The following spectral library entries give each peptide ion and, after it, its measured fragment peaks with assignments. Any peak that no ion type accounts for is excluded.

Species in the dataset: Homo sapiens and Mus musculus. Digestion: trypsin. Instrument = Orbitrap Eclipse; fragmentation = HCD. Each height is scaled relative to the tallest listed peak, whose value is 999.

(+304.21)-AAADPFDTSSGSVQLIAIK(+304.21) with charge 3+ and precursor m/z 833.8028
120.0806 62 imm F
228.1341 37 int VQ
242.1498 38 int QL
305.2144 75 tag ion
360.1554 229 int DPF
376.2516 79 b1
447.2887 81 b2
451.3201 416 y1
518.3259 113 b3
564.4042 206 y2
633.3528 999 b4
635.4412 269 y3
730.4051 48 b5
748.5249 148 y4
849.4788 36 a6
861.6088 47 y5
877.4734 135 b6
992.5003 218 b7
1093.5477 80 b8
1393.6539 33 b12-H2O
Match confidence: almost certain, 99%

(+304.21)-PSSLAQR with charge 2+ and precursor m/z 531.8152
158.0923 160 y1-NH3
175.1189 999 y1
286.1508 171 y2-NH3
303.1774 142 y2
305.2144 201 tag ion
357.1878 110 y3-NH3
374.2145 139 y3
489.2988 120 b2
558.3201 210 b3-H2O
574.3306 127 y5
576.3311 595 b3
661.3639 113 y6
661.4195 175 a4
671.4042 97 b4-H2O
689.4145 506 b4
760.4514 359 b5
Match confidence: almost certain, 99%

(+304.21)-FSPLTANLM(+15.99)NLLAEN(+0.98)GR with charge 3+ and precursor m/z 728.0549
120.0807 153 imm F
173.0919 77 int TA
175.1189 125 y1
232.1404 999 y2
305.2144 142 tag ion
330.1412 78 y3-NH3
347.1674 313 y3
375.1696 88 int NLM(+15.99)
452.2831 269 b1
476.2104 118 y4
521.3043 269 b2-H2O
539.3148 862 b2
547.2473 274 y5
660.3309 340 y6
721.4566 126 a4
749.4509 513 b4
773.4152 127 y7
832.4882 222 b5-H2O
850.4976 218 b5
887.4573 213 y8
903.5245 77 b6-H2O
921.5353 161 b6
970.4941 221 y9-CH4SO
1035.5782 210 b7
1083.5790 73 y10-CH4SO
Match confidence: almost certain, 99%

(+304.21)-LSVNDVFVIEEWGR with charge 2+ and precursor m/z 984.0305
120.0807 318 imm F
158.0922 133 y1-NH3
159.0916 215 imm W
175.1189 535 y1
213.1595 117 int VI
219.1493 137 int VF-CO
232.1405 128 y2
247.1440 109 int VF
305.2145 442 tag ion
329.1457 182 int VND
390.3034 297 a1
401.1935 120 y3-NH3
416.1774 146 int SVND
418.2199 443 y3
418.2986 368 b1
505.3307 224 b2
547.2622 423 y4
676.3058 111 y5
789.3865 148 y6
833.4678 529 b5
932.5351 155 b6
1035.5232 199 y8
1079.6066 123 b7
1134.5930 999 y9
1249.6230 162 y10
1363.6619 127 y11
1549.7601 204 y13
Match confidence: almost certain, 99%